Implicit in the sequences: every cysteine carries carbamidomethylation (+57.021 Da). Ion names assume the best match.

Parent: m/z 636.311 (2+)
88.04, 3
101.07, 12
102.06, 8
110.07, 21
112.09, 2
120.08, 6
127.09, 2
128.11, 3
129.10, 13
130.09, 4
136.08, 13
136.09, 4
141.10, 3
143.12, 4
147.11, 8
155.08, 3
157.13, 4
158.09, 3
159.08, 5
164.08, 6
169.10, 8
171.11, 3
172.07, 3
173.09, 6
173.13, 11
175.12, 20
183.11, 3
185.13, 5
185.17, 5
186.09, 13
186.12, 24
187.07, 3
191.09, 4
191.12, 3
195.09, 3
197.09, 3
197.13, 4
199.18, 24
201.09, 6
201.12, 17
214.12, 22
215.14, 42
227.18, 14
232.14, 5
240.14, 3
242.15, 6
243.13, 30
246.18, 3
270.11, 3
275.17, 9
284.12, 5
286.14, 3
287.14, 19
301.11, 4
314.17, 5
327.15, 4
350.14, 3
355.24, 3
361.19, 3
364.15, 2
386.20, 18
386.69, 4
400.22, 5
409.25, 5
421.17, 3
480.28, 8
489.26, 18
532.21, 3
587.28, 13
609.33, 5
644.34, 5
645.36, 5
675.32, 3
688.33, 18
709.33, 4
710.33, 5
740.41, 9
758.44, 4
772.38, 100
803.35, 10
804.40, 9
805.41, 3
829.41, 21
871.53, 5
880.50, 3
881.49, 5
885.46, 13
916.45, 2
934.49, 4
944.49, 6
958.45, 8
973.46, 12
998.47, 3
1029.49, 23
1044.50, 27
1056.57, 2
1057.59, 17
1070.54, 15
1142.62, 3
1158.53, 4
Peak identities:
- y1, 147.11
- y2, 246.18
- y3, 409.25
- y4, 480.28
- y5, 609.33
- y7, 829.41
- y8, 958.45
- y9, 1029.49
- y10, 1158.53
- b2, 243.13
- b3, 314.17
- y1-18, 129.10
- y1-17, 130.09
- a2, 215.14
- internal EGY, 350.14
- internal YEA, 364.15
- internal AEGY, 421.17
- imm. E, 102.06
- imm. Y, 136.08
Possible identities:
#1 LEAEGYEAYVK (confidence 99%)
Modifications: none | Elemental formula: C58H86N12O20 | Calculated mass: 1270.6081 Da | Share of listed intensity explained: 23% | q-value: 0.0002 | Protein: ABC transporter domain-containing protein (SRIMR7_31535, A0ABY3Z8R0) | Location: 239-249 | Organism: Streptomyces rimosus | Neutral mass: 1270.607 Da | Order taken from the database: G5-Y6

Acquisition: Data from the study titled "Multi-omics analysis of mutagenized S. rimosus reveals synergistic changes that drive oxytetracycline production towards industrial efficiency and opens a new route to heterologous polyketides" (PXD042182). Derived from Streptomyces rimosus subsp. rimosus. Conditions of this sample: material: cells. The proteins had been digested by trypsin. Instrument of acquisition: Q Exactive HF. Processing: isotope clusters collapsed and converted to charge 1; other peaks left as measured.